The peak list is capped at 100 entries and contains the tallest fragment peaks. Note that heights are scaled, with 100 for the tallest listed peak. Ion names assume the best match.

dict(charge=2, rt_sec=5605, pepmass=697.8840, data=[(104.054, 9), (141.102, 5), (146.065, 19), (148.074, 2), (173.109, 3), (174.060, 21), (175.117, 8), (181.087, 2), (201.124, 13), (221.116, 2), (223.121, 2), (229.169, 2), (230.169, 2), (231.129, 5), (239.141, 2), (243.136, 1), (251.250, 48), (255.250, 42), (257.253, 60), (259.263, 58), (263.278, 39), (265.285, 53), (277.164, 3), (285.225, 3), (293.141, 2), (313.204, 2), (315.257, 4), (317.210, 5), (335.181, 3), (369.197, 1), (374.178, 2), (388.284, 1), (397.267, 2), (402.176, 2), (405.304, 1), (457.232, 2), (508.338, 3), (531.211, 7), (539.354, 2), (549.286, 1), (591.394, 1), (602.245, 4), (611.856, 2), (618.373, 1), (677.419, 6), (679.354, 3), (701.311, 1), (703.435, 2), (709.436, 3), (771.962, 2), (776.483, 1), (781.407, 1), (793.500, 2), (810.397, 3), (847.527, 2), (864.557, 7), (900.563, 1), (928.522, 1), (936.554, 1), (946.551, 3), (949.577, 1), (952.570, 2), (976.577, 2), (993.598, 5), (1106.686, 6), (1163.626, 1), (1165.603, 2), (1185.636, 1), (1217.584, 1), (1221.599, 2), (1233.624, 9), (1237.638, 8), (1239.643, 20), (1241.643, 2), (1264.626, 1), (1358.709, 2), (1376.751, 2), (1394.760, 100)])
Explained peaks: {"precursor": 1394.760, "b1": 174.060, "a1": 146.065, "imm(M)": 104.054, "y1": 175.117, "b4": 531.211, "y5": 864.557, "y7": 1106.686, "y3-NH3": 677.419, "y6": 993.598, "b5": 602.245, "b3": 402.176, "y4++": 397.267, "y5-NH3": 847.527, "a3": 374.178, "y6-NH3": 976.577, "b6": 701.311, "y4-NH3": 776.483}
Interpretation: (ac)-MDLEAVSK(tmtpro)R, 99%
Molecular formula: C53[13C]7H104N14[15N]2O19S
Monoisotopic mass: 1393.7560 Da
Bonds covered: 7 of 8
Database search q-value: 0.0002
Protein match: Phosphoacetylglucosamine mutase (Pgm3, G3GTC9)
Location: 1-9
Residues whose order the peaks leave open: S7-K8

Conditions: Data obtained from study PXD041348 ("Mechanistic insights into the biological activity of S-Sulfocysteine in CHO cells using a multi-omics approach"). In terms of species, the sample is from Cricetulus griseus. Conditions of this sample: run type: fraction series; strain: CHO-K1 GS; material: cells; extract: tryptic peptides, high pH reversed-phase fraction; fraction: fraction 2. The proteins were cleaved with trypsin. Acquisition instrument: timsTOF Pro.